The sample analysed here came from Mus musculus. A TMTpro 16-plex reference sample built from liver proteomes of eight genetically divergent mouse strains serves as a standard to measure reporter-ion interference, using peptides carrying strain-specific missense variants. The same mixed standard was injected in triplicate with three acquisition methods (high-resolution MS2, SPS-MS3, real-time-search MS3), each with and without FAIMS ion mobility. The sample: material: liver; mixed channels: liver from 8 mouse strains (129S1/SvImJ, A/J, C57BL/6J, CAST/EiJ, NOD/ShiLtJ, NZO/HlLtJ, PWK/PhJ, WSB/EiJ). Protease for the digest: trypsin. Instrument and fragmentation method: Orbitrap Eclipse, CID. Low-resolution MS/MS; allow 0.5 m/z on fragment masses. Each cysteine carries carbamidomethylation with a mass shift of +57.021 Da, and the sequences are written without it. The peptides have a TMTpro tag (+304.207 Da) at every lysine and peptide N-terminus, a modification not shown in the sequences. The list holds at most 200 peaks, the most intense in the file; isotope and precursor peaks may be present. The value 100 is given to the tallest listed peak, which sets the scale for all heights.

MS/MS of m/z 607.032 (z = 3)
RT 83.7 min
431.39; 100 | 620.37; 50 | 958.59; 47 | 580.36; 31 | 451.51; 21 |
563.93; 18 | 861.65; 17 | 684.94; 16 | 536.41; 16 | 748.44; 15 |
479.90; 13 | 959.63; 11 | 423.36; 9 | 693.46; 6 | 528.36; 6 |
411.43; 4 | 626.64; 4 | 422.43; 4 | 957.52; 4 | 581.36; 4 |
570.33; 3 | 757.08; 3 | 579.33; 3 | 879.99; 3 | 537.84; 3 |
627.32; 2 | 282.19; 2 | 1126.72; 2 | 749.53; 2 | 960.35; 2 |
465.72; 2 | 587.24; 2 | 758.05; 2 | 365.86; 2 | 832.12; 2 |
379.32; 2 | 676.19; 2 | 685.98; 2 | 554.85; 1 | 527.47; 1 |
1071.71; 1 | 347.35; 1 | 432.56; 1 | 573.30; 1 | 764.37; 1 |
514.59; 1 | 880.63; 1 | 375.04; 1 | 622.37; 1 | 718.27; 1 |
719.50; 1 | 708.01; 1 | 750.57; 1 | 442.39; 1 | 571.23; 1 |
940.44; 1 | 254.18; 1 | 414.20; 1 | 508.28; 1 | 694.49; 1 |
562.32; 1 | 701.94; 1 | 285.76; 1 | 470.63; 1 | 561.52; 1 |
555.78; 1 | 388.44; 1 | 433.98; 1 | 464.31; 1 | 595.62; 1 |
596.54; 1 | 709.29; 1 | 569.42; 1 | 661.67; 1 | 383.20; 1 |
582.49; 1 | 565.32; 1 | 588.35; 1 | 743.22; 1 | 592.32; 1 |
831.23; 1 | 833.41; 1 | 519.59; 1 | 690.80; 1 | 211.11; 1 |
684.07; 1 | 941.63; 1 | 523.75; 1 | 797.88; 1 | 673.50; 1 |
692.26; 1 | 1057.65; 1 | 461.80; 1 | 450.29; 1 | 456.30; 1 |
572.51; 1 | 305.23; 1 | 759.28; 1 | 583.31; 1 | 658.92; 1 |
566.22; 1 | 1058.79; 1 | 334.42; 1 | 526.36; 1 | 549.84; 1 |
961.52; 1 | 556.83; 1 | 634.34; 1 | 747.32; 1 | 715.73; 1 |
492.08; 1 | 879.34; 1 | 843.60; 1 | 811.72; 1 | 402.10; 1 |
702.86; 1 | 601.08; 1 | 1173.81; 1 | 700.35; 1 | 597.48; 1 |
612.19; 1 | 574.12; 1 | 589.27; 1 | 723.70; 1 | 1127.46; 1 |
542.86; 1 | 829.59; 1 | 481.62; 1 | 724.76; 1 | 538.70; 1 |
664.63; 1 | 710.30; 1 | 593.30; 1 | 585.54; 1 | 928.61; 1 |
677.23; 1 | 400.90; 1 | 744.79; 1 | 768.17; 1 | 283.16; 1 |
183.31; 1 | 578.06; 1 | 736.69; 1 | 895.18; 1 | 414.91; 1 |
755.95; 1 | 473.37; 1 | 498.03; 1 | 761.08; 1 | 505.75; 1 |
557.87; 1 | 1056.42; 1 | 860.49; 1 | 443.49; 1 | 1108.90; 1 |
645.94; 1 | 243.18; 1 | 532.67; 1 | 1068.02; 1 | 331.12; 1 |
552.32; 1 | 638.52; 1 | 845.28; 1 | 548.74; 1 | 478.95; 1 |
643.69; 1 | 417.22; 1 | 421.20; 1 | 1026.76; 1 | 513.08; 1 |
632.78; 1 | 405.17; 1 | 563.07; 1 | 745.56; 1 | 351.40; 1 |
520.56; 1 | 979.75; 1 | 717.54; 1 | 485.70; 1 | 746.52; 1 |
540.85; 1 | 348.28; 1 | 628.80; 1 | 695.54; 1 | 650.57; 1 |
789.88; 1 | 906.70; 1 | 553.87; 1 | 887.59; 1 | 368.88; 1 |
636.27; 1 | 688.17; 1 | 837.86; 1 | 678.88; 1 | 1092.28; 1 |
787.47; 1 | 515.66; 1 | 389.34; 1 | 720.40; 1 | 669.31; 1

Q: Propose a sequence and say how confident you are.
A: {"VNTEPLPAIEK": "near certain, 99%"}

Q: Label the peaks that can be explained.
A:
* 422.43 = y5-18(2+)
* 423.36 = b5(2+)
* 431.39 = y5(2+)
* 451.51 = y1
* 479.90 = b6(2+)
* 528.36 = b7(2+)
* 536.41 = y7(2+)
* 563.93 = b8(2+)
* 580.36 = y2
* 581.36 = y2 13C
* 620.37 = b9(2+)
* 684.94 = b10(2+)
* 693.46 = y3
* 694.49 = y3 13C
* 748.44 = b4
* 749.53 = b4 13C
* 861.65 = y5
* 957.52 = y6-17
* 958.59 = b6
* 959.63 = b6 13C
* 1126.72 = b8

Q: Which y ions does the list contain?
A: y1, y2, y3, y5 and y7.

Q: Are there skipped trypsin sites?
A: None.